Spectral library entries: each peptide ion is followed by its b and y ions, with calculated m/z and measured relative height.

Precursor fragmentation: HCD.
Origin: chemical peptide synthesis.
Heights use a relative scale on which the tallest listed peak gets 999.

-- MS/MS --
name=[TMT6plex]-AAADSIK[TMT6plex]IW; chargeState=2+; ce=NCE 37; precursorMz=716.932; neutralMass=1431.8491
Product m/z|Abundance|label
205.097|140|y1
301.207|679|b1
372.244|460|b2
443.282|230|b3
614.887|879|b8²⁺
645.341|729|b5
675.439|689|y3
758.425|719|b6
788.523|180|y4
875.555|999|y5
990.582|280|y6
1061.619|270|y7
1132.656|450|y8

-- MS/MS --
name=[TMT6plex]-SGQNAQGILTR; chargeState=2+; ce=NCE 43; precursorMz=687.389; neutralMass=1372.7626
Product m/z|Abundance|label
175.119|999|y1
276.167|180|y2
317.202|320|b1
374.224|190|b2
389.251|150|y3
502.282|330|b3
559.356|170|y5
616.325|569|b4
758.452|140|y7
815.421|270|b6
872.442|699|b7
985.526|180|b8
1000.553|30|y9
1057.575|150|y10
1098.610|50|b9

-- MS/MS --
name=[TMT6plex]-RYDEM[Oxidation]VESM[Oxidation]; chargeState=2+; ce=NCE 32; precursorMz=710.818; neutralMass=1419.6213
Product m/z|Abundance|label
166.053|448|y1
253.085|586|y2
382.128|69|y3
386.271|80|b1
397.206|241|b4²⁺
470.723|321|b5²⁺
481.196|34|y4
520.258|253|b6²⁺
549.335|34|b2
584.779|999|b7²⁺
628.295|459|b8²⁺
664.362|586|b3
757.274|11|y6
793.404|172|b4
940.440|92|b5
1039.508|103|b6
1168.551|218|b7
1255.583|69|b8

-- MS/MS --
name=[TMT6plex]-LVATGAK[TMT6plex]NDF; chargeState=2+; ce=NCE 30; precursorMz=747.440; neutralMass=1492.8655
Product m/z|Abundance|label
343.254|460|b1
442.323|350|b2
513.360|210|b3
550.366|120|b7²⁺
607.387|110|b8²⁺
614.407|110|b4
664.901|999|b9²⁺
671.429|50|b5
742.466|60|b6
752.414|70|y4
823.451|50|y5
880.473|140|y6
981.520|170|y7
1052.557|260|y8
1151.626|250|y9

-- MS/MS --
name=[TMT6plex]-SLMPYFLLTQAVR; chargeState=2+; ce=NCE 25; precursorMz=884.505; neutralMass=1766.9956
Product m/z|Abundance|label
175.119|160|y1
274.187|20|y2
317.202|180|b1
345.224|20|y3
430.286|340|b2
473.283|20|y4
561.327|999|b3
574.331|40|y5
604.345|20|y10²⁺
658.380|20|b4
669.866|10|y11²⁺
687.415|50|y6
821.443|50|b5
947.567|50|y8
968.511|80|b6
1081.595|70|b7
1110.631|30|y9
1194.679|80|b8
1207.683|849|y10
1295.727|30|b9
1338.724|200|y11
1451.808|90|y12
1494.823|30|b11
1593.891|80|b12

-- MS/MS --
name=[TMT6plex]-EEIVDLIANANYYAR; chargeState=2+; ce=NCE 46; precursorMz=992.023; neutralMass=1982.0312
Product m/z|Abundance|label
175.119|450|y1
246.156|90|y2
359.213|629|b1
409.219|80|y3
488.255|999|b2
572.283|60|y4
601.339|360|b3
686.326|40|y5
700.408|110|b4
757.363|50|y6
815.435|759|b5
871.406|30|y7
928.519|240|b6
942.443|40|y8
1041.603|30|b7
1055.527|30|y9
1112.640|20|b8
1168.611|100|y10
1283.638|20|y11
1382.706|10|y12